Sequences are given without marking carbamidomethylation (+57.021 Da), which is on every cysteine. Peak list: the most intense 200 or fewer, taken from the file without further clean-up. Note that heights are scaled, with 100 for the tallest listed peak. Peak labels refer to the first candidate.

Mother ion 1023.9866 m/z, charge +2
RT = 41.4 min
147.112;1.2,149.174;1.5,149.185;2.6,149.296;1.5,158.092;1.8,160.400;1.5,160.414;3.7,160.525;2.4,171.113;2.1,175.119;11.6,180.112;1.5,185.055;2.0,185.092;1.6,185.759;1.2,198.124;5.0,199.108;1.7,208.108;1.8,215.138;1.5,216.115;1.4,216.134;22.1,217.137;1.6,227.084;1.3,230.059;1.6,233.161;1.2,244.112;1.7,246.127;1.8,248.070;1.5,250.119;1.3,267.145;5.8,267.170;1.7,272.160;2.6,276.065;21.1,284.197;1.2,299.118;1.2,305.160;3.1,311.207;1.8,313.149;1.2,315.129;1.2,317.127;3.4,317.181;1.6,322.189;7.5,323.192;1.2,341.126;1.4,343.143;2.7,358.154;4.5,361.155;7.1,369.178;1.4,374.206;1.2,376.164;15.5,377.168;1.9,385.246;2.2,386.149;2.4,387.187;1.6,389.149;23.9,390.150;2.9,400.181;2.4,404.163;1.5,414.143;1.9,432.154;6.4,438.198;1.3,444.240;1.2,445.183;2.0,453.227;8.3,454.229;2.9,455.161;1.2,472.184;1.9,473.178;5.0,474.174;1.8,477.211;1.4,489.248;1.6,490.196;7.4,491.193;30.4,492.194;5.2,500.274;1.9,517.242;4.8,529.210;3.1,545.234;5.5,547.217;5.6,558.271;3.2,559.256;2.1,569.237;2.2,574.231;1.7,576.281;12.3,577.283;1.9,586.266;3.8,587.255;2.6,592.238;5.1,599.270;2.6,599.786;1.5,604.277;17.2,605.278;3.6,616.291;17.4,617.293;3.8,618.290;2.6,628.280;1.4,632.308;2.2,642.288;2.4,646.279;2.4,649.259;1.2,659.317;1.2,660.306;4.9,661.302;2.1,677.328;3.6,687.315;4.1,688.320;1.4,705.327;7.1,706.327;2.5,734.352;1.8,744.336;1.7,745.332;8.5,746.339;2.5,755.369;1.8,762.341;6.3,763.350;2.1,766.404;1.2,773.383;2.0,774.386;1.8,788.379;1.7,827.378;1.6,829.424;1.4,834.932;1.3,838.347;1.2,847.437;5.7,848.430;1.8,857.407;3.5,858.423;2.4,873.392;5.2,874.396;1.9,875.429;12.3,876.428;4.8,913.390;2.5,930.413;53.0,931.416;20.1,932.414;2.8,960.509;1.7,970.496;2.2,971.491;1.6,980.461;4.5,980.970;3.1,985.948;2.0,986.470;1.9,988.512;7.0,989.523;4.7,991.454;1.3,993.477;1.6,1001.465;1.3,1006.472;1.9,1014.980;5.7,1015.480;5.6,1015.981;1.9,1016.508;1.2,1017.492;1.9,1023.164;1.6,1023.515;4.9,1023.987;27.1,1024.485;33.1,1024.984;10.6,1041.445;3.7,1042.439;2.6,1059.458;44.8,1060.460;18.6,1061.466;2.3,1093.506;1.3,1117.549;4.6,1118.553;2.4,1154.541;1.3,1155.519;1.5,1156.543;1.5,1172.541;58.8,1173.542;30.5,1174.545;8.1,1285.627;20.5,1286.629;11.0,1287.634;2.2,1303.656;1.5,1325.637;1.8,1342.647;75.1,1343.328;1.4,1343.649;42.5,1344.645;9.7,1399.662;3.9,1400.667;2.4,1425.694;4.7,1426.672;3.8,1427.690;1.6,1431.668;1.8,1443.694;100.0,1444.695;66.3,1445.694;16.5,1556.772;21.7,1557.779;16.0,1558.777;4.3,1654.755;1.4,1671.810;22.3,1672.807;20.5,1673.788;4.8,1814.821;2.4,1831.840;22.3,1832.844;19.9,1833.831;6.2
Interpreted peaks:
175.119  y1 +R
322.189  y2 +F
453.227  y3 +M
616.291  y4 +Y
745.332  y5 +E
873.392  y6 +Q
930.413  y7 +G
1059.458  y8 +E
1172.541  y9 +L
1285.627  y10 +L
1342.647  y11 +G
1443.694  y12 +T
1556.772  y13 +I
1671.810  y14 +D
1831.840  y15 +C
980.461  y16(2+) +K
216.134  b2 +SK
376.164  b3 +C
491.193  b4 +D
604.277  b5 +I
705.327  b6 +T
762.341  b7 +G
875.429  b8 +L
988.512  b9 +L
1117.549  b10 +E
1431.668  b13 +GQE
158.092  y1-NH3
305.160  y2-NH3
599.270  y4-NH3
913.390  y7-NH3
1041.445  y8-H2O
1154.541  y9-H2O
1155.519  y9-NH3
1425.694  y12-H2O
1426.672  y12-NH3
1814.821  y15-NH3
198.124  b2-H2O
199.108  b2-NH3
358.154  b3-H2O
473.178  b4-H2O
586.266  b5-H2O
587.255  b5-NH3
687.315  b6-H2O
744.336  b7-H2O
970.496  b9-H2O
576.281  a5
677.328  a6
734.352  a7
847.437  a8
1014.980  prec-H2O(2+)
1023.987  prec(2+)
171.113  int(GL)
215.138  int(IT)
248.070  int(CD-CO)
272.160  int(ITG)
276.065  int(CD)
284.197  int(GLL)
315.129  int(EGQ)
385.246  int(ITGL)
387.187  int(DITG)
389.149  int(CDI)
404.163  int(KCD)
490.196  int(CDIT)
517.242  int(KCDI)
217.137  b2 M+1
323.192  y2 M+1
377.168  b3 M+1
390.150  int(CDI) M+1
454.229  y3 M+1
492.194  b4 M+1
577.283  a5 M+1
605.278  b5 M+1
617.293  y4 M+1
618.290  y4 M+2
688.320  b6-H2O M+1
706.327  b6 M+1
746.339  y5 M+1
763.350  b7 M+1
874.396  y6 M+1
876.428  b8 M+1
931.416  y7 M+1
932.414  y7 M+2
971.491  b9-H2O M+1
980.970  y16(2+) M+1
989.523  b9 M+1
1015.480  prec-H2O(2+) M+1
1015.981  prec-H2O(2+) M+2
1024.485  prec(2+) M+1
1024.984  prec(2+) M+2
1060.460  y8 M+1
1061.466  y8 M+2
1118.553  b10 M+1
1173.542  y9 M+1
1174.545  y9 M+2
1286.629  y10 M+1
1287.634  y10 M+2
1343.649  y11 M+1
1344.645  y11 M+2
1444.695  y12 M+1
1445.694  y12 M+2
1557.779  y13 M+1
1558.777  y13 M+2
1672.807  y14 M+1
1832.844  y15 M+1
Rank 1: SKCDITGLLEGQEYMFR
Match confidence: confident, 99%
Molecular formula: C88H139N23O29S2 | Backbone bonds with an ion: 16 of 16 | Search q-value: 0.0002 | Precursor neutral mass: 2045.959 Da | Order not fixed by the main ion series: none

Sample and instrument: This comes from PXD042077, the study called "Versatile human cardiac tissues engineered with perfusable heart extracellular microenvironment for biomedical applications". Taxonomy: Sus scrofa domesticus. Experimental condition: material: decellularized heart extracellular matrix hydrogel. The digesting enzyme was trypsin. Setup: Q Exactive HF, HCD.